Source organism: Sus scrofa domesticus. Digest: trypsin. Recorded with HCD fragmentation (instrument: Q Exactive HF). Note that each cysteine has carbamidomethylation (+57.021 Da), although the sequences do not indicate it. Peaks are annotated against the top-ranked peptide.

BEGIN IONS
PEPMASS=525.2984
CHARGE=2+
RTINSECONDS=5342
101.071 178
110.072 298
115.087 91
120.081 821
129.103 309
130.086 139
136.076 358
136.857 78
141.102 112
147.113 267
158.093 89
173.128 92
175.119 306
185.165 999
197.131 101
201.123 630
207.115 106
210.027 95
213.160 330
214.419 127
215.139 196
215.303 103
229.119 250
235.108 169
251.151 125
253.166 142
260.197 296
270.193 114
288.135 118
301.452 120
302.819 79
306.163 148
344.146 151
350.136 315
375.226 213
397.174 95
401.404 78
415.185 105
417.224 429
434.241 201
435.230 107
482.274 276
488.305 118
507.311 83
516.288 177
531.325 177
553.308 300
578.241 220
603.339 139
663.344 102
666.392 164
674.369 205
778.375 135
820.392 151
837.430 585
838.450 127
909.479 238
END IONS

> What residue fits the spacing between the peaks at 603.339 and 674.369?
With a residue mass of 71.037, alanine (A) matches the gap of 71.030.

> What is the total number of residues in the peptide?
Residue count: 9.

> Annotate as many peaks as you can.
147.113 y1, 260.197 y2, 375.226 y3, 488.305 y4, 603.339 y5, 674.369 y6, 837.430 y7, 213.160 b2, 129.103 y1-H2O, 130.086 y1-NH3, 185.165 a2, 516.288 precursor-H2O^2, 344.146 int. DID, 350.136 int. YAD, 415.185 int. ADID, 136.076 immonium Y

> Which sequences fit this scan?
IVYADIDLK (prob. 99%)

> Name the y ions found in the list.
y1, y2, y3, y4, y5, y6 and y7.